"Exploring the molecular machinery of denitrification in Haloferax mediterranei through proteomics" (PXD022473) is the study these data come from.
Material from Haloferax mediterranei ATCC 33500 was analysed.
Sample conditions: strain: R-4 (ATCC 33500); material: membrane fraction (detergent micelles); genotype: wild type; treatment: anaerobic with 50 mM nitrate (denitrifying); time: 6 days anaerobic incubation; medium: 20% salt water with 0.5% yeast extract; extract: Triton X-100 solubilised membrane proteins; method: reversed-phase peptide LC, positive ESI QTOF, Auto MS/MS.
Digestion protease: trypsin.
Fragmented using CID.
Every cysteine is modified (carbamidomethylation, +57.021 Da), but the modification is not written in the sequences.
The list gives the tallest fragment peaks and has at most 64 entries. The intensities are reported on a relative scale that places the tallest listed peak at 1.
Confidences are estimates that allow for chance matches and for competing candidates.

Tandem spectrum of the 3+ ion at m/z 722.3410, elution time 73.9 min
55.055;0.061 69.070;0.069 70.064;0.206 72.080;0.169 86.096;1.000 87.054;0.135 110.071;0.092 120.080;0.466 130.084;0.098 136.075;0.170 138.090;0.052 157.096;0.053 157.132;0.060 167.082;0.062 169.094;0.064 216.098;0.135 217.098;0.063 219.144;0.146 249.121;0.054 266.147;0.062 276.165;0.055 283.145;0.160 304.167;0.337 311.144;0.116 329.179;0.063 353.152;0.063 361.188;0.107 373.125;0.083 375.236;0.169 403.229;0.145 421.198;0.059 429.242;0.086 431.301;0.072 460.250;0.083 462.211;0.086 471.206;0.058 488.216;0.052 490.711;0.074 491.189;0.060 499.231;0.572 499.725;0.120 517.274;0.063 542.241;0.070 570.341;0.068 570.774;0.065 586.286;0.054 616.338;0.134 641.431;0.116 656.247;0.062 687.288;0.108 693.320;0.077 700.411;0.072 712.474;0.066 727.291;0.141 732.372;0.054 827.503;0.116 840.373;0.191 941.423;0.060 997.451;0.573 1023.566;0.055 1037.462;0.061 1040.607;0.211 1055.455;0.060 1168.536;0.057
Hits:
#1 YFETDAITNIPNVQSVHGC (confident, 99%)
Mods: only the fixed ones
Formula: C94H141N25O32S
Calculated monoisotopic mass: 2163.9895 Da
Precursor mass error: +5.4 ppm
Share of listed intensity explained: 57%
Bond coverage: 9 of 18
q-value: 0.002
From protein: Nitrous-oxide reductase (nosZ, I3R9L6)
Protein positions: 201-219
Termini: one end was not made by the enzyme
Fragment ions: 70.064 [imm P]; 72.080 [imm V]; 86.096 [imm L/I]; 87.054 [imm N]; 110.071 [imm H]; 120.080 [imm F]; 136.075 [imm Y]; 216.098 [internal TN]; 283.145 [a2]; 311.144 [b2]; 329.179 [internal ITN]; 373.125 [y3]; 490.711 [y9-NH3++]; 499.231 [y9++]; 656.247 [b5]; 687.288 [y6]; 727.291 [b6]; 840.373 [b7]; 941.423 [b8]; 997.451 [y9]; 1037.462 [b9-H2O]; 1055.455 [b9]; 1168.536 [b10]